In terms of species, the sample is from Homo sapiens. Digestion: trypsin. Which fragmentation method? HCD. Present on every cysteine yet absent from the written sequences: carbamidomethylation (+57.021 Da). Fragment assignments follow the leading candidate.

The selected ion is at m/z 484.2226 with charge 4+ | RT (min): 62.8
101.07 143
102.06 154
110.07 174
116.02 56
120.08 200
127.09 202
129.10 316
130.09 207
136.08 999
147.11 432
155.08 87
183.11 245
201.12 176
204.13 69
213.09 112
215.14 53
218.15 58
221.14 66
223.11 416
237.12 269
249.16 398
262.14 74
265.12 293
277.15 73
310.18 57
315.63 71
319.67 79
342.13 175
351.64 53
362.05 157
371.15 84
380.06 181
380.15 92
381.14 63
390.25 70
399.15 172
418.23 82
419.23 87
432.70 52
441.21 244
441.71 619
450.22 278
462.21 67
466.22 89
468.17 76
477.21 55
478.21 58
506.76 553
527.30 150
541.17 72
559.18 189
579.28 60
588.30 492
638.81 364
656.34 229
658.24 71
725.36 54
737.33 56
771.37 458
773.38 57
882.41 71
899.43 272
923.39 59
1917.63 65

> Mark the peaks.
y(1) +K = 147.11, y(3) +SR = 390.25, y(4) +H = 527.30, y(5) +E = 656.34, y(6) +N(+0.98) = 771.37, y(7) +Q = 899.43, y(7)++ = 450.22, y(8)++ +I = 506.76, y(9)++ +Y = 588.30, y(10)++ +T = 638.81, b(2) +GP = 155.08, b(4) +DE = 399.15, b(5) +C = 559.18, b(6) +V = 658.24, y(1)-H2O = 129.10, y(1)-NH3 = 130.09, y(5)-H2O++ = 319.67, y(7)-NH3 = 882.41, y(7)-H2O++ = 441.21, y(7)-NH3++ = 441.71, y(9)-H2O++ = 579.28, b(4)-H2O = 381.14, b(5)-H2O = 541.17, a(2) = 127.09, int. VT-H2O = 183.11, int. VT = 201.12, int. PD = 213.09, int. TY-CO = 237.12, int. YI-CO = 249.16, int. TY = 265.12, int. YI = 277.15, int. PDE = 342.13, Imm-Q = 101.07, Imm-E = 102.06, Imm-H = 110.07, Imm-Y = 136.08

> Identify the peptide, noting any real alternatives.
GPDECVTYIQN(+0.98)EHSRK
Probability: 98%

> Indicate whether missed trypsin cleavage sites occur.
1: after R15.

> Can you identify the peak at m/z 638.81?
What appears at m/z 638.81 is y(10)++, namely the last 10 residues (TYIQNEHSRK), charge 2+.

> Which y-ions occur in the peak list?
y1, y3, y4, y5, y6, y7, y8, y9 and y10.

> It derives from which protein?
Alpha-N-acetylgalactosaminide alpha-2,6-sialyltransferase 6 (ST6GALNAC6, Q969X2), residues 288 to 303.